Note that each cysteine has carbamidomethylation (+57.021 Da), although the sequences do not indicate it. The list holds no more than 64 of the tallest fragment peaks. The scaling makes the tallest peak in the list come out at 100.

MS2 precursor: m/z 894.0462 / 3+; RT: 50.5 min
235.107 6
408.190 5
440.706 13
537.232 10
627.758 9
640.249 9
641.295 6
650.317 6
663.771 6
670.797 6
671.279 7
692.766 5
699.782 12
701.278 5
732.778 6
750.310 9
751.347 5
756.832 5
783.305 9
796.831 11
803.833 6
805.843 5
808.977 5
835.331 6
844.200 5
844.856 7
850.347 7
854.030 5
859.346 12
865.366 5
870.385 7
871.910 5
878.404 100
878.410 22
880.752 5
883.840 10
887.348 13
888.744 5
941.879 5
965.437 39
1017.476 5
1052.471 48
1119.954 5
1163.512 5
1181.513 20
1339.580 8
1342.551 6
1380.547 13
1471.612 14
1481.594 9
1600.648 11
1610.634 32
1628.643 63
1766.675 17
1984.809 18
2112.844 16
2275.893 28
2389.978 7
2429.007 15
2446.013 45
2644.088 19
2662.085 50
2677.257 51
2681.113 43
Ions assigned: 408.19 y(3), 537.23 y(4), 650.32 y(5), 878.41 y(7), 965.44 y(8), 1052.47 y(9), 1181.51 y(10), 1339.58 y(12), 1984.81 y(17), 2112.84 y(18), 2275.89 y(19), 2446.01 y(21), 235.11 b(2), 627.76 b(10)^2, 671.28 b(11)^2, 699.78 b(12)^2, 750.31 b(13)^2, 1628.64 b(14), 1163.51 y(10)-H2O, 2429.01 y(21)-NH3, 1380.55 b(12)-H2O, 1481.59 b(13)-H2O, 1610.63 b(14)-H2O, 941.88 b(17)-NH3^2, 1600.65 a(14)
Interpretation: SFGLYQHCCTSGTESSPMLETCK - 0.99
Modified residues: only the fixed ones; Molecular formula: C110H170N30O40S4; Precursor error: +3.5 ppm; Share of listed intensity explained: 47%; Bonds covered: 14 of 22; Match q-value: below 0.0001; Precursor neutral mass: 2679.117 Da

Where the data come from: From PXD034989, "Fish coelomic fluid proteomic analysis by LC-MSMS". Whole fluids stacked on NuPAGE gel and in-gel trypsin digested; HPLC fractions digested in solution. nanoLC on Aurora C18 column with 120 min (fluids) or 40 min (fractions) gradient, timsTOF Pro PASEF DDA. Digestion enzyme: trypsin. The spectra were recorded on timsTOF Pro.